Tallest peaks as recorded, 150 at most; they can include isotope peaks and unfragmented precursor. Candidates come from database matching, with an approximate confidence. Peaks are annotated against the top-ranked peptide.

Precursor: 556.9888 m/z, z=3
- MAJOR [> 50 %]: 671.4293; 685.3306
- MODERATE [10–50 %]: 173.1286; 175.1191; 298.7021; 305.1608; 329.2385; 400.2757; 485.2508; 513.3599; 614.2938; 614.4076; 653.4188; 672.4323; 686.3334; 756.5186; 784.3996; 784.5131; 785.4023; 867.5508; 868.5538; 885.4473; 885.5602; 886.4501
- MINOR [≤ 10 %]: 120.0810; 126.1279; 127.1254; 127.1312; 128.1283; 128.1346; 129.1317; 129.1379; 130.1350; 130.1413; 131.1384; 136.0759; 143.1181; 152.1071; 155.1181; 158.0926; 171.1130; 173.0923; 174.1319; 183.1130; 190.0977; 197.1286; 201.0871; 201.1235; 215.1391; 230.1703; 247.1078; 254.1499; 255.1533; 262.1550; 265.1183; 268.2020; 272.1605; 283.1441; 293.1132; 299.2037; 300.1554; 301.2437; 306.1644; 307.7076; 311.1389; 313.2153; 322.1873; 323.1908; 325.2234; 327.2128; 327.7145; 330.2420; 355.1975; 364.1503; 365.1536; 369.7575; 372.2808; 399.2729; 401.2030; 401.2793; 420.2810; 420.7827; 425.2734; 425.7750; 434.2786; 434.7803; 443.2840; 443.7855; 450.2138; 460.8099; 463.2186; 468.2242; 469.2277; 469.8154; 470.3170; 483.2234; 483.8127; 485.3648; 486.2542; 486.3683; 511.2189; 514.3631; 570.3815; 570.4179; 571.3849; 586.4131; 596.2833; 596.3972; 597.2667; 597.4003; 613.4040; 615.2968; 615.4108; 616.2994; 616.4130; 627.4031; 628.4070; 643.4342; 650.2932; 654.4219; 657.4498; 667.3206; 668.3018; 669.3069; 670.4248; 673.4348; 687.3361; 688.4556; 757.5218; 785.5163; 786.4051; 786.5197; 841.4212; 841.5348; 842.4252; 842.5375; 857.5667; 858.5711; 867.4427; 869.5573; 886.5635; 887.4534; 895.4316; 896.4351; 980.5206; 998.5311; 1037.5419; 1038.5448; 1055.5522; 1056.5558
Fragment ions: 120.0810 imm F; 126.1279 tag reporter; 127.1254 tag reporter; 127.1312 tag reporter; 128.1283 tag reporter; 128.1346 tag reporter; 129.1317 tag reporter; 129.1379 tag reporter; 130.1350 tag reporter; 130.1413 tag reporter; 131.1384 tag reporter; 136.0759 imm Y; 143.1181 internal GL-CO; 158.0926 y1-NH3; 171.1130 internal GL; 173.0923 internal AE-CO; 173.1286 internal TV-CO; 174.1319 internal TV-CO M+1; 175.1191 y1; 183.1130 internal TV-H2O; 197.1286 internal LT-H2O; 201.0871 internal AE; 201.1235 internal TV; 215.1391 internal LT; 230.1703 whole tag; 254.1499 internal LTG-H2O; 255.1533 internal LTG-H2O M+1; 265.1183 internal EY-CO; 272.1605 internal LTG; 283.1441 internal YF-CO; 293.1132 internal EY; 300.1554 internal VAE; 301.2437 a1; 305.1608 y2-NH3; 306.1644 y2-NH3 M+1; 311.1389 internal YF; 322.1873 y2; 323.1908 y2 M+1; 329.2385 b1; 330.2420 b1 M+1; 364.1503 internal AEY; 365.1536 internal AEY M+1; 372.2808 a2; 400.2757 b2; 401.2030 internal TVAE; 401.2793 b2 M+1; 463.2186 internal VAEY; 468.2242 y3-NH3; 469.2277 y3-NH3 M+1; 485.2508 y3; 485.3648 a3; 486.2542 y3 M+1; 486.3683 a3 M+1; 511.2189 internal AEYF; 513.3599 b3; 514.3631 b3 M+1; 586.4131 a4; 596.2833 y4-H2O; 596.3972 b4-H2O; 597.2667 y4-NH3; 597.4003 b4-H2O M+1; 614.2938 y4; 614.4076 b4; 615.2968 y4 M+1; 615.4108 b4 M+1; 616.2994 y4 M+2; 616.4130 b4 M+2; 643.4342 a5; 653.4188 b5-H2O; 654.4219 b5-H2O M+1; 667.3206 y5-H2O; 668.3018 y5-NH3; 669.3069 y5-NH3 M+1; 671.4293 b5; 672.4323 b5 M+1; 673.4348 b5 M+2; 685.3306 y5; 686.3334 y5 M+1; 687.3361 y5 M+2; 756.5186 a6; 757.5218 a6 M+1; 784.3996 y6; 784.5131 b6; 785.4023 y6 M+1; 785.5163 b6 M+1; 786.4051 y6 M+2; 786.5197 b6 M+2; 857.5667 a7; 858.5711 a7 M+1; 867.4427 y7-H2O; 867.5508 b7-H2O; 868.5538 b7-H2O M+1; 869.5573 b7-H2O M+2; 885.4473 y7; 885.5602 b7; 886.4501 y7 M+1; 886.5635 b7 M+1; 887.4534 y7 M+2; 980.5206 y8-H2O; 998.5311 y8; 1037.5419 y9-H2O; 1038.5448 y9-H2O M+1; 1055.5522 y9; 1056.5558 y9 M+1
Match: (tmt)-VALTGLTVAEYFR [near certain]
Modified residues: a TMT 6/10/11-plex tag on the N-terminus
Theoretical neutral mass: 1667.9449 Da
Error: -0.2 ppm
Bond coverage: 12 of 12
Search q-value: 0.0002
Stretches of unproven order: none

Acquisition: The sample comes from Drosophila melanogaster. Conditions of this sample: run type: fraction series; strain: w1118; material: thorax (skeletal muscle), male; mixed conditions: age 1 week and 8 weeks; fraction: 15. enzyme=trypsin. The peptide ions were fragmented by HCD; the mass spectrometer was Orbitrap Fusion.